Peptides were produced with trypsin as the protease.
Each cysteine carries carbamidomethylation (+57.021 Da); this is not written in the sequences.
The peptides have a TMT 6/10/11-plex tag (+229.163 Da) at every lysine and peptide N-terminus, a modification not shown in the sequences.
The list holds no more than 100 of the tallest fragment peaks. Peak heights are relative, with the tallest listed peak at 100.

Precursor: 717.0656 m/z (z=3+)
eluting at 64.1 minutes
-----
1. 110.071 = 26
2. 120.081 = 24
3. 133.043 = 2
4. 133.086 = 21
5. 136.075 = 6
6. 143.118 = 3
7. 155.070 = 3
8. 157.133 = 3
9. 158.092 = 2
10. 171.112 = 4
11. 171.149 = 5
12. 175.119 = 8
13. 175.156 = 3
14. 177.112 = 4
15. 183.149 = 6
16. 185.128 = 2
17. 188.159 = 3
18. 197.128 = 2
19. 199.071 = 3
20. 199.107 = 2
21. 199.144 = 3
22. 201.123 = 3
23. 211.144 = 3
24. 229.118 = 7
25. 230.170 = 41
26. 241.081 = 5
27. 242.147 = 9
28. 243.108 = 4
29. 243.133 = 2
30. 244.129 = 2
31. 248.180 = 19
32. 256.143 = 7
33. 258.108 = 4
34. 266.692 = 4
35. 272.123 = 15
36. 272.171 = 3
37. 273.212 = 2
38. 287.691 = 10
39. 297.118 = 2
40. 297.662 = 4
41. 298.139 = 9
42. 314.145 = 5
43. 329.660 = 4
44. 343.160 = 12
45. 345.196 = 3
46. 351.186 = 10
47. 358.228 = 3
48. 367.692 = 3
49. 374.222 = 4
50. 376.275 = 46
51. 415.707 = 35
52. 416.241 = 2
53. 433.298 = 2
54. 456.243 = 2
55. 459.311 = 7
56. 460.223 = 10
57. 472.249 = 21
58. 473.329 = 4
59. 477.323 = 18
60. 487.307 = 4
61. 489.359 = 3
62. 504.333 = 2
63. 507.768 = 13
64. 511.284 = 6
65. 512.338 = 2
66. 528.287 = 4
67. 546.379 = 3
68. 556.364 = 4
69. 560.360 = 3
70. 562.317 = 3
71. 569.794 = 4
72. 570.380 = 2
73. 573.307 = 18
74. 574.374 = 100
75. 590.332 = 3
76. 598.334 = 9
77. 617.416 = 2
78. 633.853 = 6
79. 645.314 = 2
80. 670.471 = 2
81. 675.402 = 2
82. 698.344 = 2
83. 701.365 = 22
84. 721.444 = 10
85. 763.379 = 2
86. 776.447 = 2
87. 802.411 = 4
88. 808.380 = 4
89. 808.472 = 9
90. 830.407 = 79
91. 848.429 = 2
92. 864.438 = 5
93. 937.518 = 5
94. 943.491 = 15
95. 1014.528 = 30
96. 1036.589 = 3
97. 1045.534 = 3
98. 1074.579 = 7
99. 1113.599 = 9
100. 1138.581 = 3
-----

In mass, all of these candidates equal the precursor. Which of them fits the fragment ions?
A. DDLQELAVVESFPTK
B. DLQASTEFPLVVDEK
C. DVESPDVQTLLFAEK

A
In terms of matched b and y ions, the counts are 16 for A, 2 for B and 3 for C.

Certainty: high
Matched peaks: 120.081 (immonium F) | 143.118 (AV-CO internal) | 157.133 (LA-CO internal) | 171.112 (AV internal) | 171.149 (VV-CO internal) | 185.128 (LA internal) | 199.107 (PT internal) | 199.144 (VV internal) | 201.123 (DL-CO internal) | 229.118 (DL internal) | 230.170 (tag ion) | 242.147 (LQ internal) | 243.133 (EL internal) | 258.108 (QE internal) | 287.691 (y3^2) | 345.196 (b1) | 376.275 (y1) | 459.311 (y2-H2O) | 460.223 (b2) | 477.323 (y2) | 556.364 (y3-H2O) | 573.307 (b3) | 574.374 (y3) | 701.365 (b4) | 721.444 (y4) | 802.411 (a5) | 808.472 (y5) | 830.407 (b5) | 937.518 (y6) | 943.491 (b6) | 1014.528 (b7) | 1036.589 (y7) | 1113.599 (b8)